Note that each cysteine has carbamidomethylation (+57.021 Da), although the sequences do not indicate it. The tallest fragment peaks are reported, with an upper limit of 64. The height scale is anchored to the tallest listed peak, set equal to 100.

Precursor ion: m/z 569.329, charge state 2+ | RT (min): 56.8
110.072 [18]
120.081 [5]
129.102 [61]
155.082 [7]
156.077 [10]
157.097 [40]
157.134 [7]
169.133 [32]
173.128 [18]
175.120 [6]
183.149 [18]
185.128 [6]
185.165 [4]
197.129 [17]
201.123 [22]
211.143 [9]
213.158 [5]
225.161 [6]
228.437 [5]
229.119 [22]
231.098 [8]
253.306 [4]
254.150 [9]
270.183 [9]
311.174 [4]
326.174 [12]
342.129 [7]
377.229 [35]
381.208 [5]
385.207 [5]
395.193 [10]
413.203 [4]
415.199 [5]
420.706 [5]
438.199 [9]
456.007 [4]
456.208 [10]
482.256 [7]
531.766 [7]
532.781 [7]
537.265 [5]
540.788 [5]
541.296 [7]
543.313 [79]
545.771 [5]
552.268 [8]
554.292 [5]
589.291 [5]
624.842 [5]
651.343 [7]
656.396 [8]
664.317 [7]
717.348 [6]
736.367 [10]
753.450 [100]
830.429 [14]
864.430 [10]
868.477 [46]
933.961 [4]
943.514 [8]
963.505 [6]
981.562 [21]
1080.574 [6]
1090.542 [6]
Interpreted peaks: 543.313 [y5], 656.396 [y6], 753.450 [y7], 377.229 [y7^2], 868.477 [y8], 981.562 [y9], 157.097 [b2], 270.183 [b3], 385.207 [b4], 482.256 [b5], 201.123 [y2-NH3], 129.102 [a2], 183.149 [int PI-CO], 185.165 [int VI-CO], 211.143 [int PI], 213.158 [int VI], 229.119 [int ID]
Proposed peptides:
1) GVIDPIPEVAK | confident, 99%
Mods: none
Calculated mass: 1136.6441 Da
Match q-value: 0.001
Protein's organism: Rattus norvegicus
Cleavage: one end was not made by the enzyme

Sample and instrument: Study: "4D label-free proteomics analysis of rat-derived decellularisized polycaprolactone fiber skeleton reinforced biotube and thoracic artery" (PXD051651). Biological source: Rattus norvegicus. The study profiles the proteins in two decellularized rat-derived scaffolds to judge their capacity to induce vascular regeneration as vascular grafts. It compares a decellularized polycaprolactone fiber skeleton reinforced biotube with decellularized thoracic artery using label-free proteomics. Experimental condition: material: decellularized polycaprolactone fiber reinforced biotube. Proteolysis: trypsin. MS/MS on Orbitrap Fusion, fragmentation by HCD.